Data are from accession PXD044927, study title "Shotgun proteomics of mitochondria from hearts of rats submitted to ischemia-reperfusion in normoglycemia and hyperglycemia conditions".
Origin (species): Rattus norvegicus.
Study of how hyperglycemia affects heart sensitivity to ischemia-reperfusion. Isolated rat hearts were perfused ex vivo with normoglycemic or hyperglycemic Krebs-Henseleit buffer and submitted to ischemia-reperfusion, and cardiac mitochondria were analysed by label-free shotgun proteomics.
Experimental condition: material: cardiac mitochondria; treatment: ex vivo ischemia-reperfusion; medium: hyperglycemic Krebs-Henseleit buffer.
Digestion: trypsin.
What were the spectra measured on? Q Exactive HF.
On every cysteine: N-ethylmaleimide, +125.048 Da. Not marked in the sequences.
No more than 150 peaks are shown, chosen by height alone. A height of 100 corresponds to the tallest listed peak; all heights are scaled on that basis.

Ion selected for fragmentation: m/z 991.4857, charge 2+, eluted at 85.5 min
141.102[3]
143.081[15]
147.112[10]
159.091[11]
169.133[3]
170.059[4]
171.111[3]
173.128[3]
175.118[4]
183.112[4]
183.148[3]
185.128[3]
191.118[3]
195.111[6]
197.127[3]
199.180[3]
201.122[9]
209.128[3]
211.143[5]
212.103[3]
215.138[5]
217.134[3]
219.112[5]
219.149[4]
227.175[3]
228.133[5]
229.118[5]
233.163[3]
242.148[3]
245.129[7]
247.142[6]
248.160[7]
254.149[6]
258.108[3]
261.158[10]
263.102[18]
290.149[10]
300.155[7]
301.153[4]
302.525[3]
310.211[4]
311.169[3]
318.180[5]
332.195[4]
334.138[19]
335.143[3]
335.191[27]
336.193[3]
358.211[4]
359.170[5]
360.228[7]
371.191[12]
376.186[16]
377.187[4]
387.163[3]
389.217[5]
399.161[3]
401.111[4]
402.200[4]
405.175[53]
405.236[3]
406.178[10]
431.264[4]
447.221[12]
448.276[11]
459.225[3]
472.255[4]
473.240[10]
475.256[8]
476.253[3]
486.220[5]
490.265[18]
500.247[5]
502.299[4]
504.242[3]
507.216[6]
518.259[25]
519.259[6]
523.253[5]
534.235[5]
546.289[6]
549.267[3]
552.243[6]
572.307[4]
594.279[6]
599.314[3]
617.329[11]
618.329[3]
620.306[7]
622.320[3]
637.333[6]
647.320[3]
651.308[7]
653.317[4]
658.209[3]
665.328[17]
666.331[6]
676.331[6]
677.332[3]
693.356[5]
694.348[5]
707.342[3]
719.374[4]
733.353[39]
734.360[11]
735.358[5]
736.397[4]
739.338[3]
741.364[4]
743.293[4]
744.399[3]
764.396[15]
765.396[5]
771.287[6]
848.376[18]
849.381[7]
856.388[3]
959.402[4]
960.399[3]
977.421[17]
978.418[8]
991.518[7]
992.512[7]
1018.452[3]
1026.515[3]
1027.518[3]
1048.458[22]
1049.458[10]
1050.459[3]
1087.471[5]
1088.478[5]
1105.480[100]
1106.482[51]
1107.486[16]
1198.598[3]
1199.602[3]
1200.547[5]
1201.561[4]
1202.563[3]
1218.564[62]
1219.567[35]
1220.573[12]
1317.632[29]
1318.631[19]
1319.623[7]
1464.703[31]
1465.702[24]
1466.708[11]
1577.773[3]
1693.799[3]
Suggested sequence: AAFDIFVLGAEDGCISTK - 99%
Elemental formula: C89H136N20O29S; Calculated mass: 1980.9503 Da; Matched intensity: 76%; Bond coverage: 16 of 17; Protein's organism: Rattus norvegicus; Precursor neutral mass: 1980.957 Da; Residues the ladder does not order: none
Fragment assignments:
- 147.112: y1
- 248.160: y2
- 335.191: y3
- 448.276: y4
- 676.331: y5
- 733.353: y6
- 848.376: y7
- 977.421: y8
- 1048.458: y9
- 1105.480: y10
- 1218.564: y11
- 1317.632: y12
- 1464.703: y13
- 1577.773: y14
- 143.081: b2
- 290.149: b3
- 405.175: b4
- 518.259: b5
- 665.328: b6
- 764.396: b7
- 959.402: y8-H2O
- 1087.471: y10-H2O
- 1200.547: y11-H2O
- 387.163: b4-H2O
- 500.247: b5-H2O
- 647.320: b6-H2O
- 490.265: a5
- 637.333: a6
- 736.397: a7
- 171.111: int. LG
- 173.128: int. IS-CO
- 183.112: int. IS-H2O
- 191.118: int. AF-CO
- 201.122: int. IS
- 219.112: int. AF
- 219.149: int. FV-CO
- 229.118: int. DI
- 233.163: int. IF-CO
- 242.148: int. LGA
- 247.142: int. FV
- 258.108: int. GAE
- 261.158: int. IF
- 263.102: int. FD
- 334.138: int. AFD
- 360.228: int. IFV
- 371.191: int. LGAE
- 376.186: int. FDI
- 401.111: int. DGC
- 447.221: int. AFDI
- 475.256: int. DIFV
- 523.253: int. FDIF
- 335.143: int. AFD isotope
- 336.193: y3 isotope
- 377.187: int. FDI isotope
- 406.178: b4 isotope
- 519.259: b5 isotope
- 666.331: b6 isotope
- 677.332: y5 isotope
- 734.360: y6 isotope
- 735.358: y6 2nd isotope
- 765.396: b7 isotope
- 849.381: y7 isotope
- 960.399: y8-H2O isotope
- 978.418: y8 isotope
- 1049.458: y9 isotope
- 1050.459: y9 2nd isotope
- 1088.478: y10-H2O isotope
- 1106.482: y10 isotope
- 1107.486: y10 2nd isotope
- 1201.561: y11-H2O isotope
- 1202.563: y11-H2O 2nd isotope
- 1219.567: y11 isotope
- 1220.573: y11 2nd isotope
- 1318.631: y12 isotope
- 1319.623: y12 2nd isotope
- 1465.702: y13 isotope
- 1466.708: y13 2nd isotope